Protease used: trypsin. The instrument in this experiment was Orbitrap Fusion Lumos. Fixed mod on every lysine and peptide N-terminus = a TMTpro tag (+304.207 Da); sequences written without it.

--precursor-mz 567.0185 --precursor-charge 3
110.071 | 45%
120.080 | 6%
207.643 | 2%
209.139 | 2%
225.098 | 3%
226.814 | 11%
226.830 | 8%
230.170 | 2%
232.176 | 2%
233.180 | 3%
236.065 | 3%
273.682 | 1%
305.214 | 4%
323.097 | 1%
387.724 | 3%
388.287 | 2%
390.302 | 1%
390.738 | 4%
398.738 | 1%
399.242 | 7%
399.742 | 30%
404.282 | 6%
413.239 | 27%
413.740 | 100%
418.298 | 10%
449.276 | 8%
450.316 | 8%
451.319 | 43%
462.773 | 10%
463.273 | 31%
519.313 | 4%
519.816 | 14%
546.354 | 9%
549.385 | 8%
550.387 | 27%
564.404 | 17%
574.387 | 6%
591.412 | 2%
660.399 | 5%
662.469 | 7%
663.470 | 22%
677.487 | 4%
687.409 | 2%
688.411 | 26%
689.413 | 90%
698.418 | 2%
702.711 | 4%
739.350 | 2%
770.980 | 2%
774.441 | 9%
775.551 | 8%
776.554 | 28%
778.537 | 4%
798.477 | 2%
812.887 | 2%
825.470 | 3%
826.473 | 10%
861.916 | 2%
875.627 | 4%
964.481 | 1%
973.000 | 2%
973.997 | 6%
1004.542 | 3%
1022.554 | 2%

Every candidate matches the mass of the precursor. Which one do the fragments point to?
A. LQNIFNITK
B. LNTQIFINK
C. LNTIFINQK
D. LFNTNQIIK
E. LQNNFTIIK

Candidate E. How many b and y ions does each candidate match? 4 for A, 2 for B, 2 for C, 5 for D and 9 for E.

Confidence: secure
Fragment ions: [(451.319, "y1"), (564.404, "y2"), (677.487, "y3"), (778.537, "y4"), (418.298, "b1"), (546.354, "b2"), (660.399, "b3"), (774.441, "b4"), (1022.554, "b6"), (1004.542, "b6-H2O"), (390.302, "a1"), (120.080, "Imm-F"), (305.214, "cleaved tag")]
Apparently also in the isolation window: VGLDHVLLVK, 3+, precursor 567.70. Ions: y2 550.387, b3 574.387, y3 663.470, b4 689.413, y4 776.554, b5 826.473, y5 875.627